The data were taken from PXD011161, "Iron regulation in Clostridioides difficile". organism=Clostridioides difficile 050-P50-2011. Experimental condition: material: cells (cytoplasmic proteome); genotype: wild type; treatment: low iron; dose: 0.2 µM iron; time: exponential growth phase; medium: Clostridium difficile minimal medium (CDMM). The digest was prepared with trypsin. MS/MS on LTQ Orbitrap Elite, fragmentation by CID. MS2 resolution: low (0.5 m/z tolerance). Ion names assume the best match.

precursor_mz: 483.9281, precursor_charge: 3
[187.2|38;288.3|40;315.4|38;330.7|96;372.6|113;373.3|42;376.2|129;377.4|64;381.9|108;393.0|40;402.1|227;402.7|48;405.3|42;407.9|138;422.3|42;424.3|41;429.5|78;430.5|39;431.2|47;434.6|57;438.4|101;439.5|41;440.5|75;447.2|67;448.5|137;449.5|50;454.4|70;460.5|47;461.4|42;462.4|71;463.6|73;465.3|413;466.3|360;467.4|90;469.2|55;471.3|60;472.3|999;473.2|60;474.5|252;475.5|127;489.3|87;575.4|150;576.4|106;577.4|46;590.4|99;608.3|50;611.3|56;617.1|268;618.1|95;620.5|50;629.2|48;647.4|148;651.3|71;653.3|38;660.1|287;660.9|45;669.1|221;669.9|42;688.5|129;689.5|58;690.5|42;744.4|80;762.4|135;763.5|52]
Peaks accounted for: y3 +NDK (376.2); y4 +I (489.3); y5 +T (590.4); y6 +G (647.4); y7 +N[Deamidated] (762.4); y7^2 (381.9); y8^2 +L (438.4); y11^2 +HLN (620.5); y12^2 +P (669.1); b5 (575.4); b6 +L (688.5); b7^2 +N[Deamidated] (402.1); y4-18 (471.3); y7-18 (744.4); b9-18^2 or y4-17 (472.3); b6 13C (689.5); y7 13C (763.5)
Proposed peptides: {"IPHLNLN[Deamidated]GTINDK": 0.99}
Modified residues: deamidation on N7; Chemical formula: C63H104N18O21; Calculated mass: 1448.7623 Da; Share of listed intensity explained: 40%; Cleavages seen: 8 of 12; Stretches of unproven order: H3-N5, N11-K13